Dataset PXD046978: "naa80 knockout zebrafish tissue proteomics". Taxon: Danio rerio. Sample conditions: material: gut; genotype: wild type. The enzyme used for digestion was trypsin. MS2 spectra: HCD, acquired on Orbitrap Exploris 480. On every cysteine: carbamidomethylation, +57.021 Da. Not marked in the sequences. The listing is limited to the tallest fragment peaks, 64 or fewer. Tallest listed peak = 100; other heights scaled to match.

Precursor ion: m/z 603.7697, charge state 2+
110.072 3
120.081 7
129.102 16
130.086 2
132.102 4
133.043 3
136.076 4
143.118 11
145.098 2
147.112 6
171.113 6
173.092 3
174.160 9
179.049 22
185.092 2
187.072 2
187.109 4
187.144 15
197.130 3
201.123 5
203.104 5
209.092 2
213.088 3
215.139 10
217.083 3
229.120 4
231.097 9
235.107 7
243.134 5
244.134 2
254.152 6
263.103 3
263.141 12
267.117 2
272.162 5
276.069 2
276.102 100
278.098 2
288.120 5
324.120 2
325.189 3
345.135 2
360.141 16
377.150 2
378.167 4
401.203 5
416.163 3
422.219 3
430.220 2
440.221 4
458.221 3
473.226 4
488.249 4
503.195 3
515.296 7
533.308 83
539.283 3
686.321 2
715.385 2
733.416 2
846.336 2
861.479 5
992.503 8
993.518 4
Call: GLTADVESGTPC
Confidence: 0.99
Lower-ranked matches: none close
PTMs: only the fixed ones
Calculated mass: 1205.5234 Da
Error: +1.2 ppm
Cleavages seen: 6 of 11
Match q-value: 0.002
Species: Danio rerio
Order not fixed by the main ion series: G1-L2, A4-D5, V6-G9
Explained peaks:
179.05	y1 +C
276.10	y2 +P
377.15	y3 +T
171.11	b2 +GL
272.16	b3 +T
458.22	b5 +AD
416.16	y4-18
503.20	y5-18
846.34	y8-18
254.15	b3-18
325.19	b4-18
539.28	b6-18
143.12	a2
288.12	TAD internal
401.20	LTAD internal
133.04	immonium C(cam)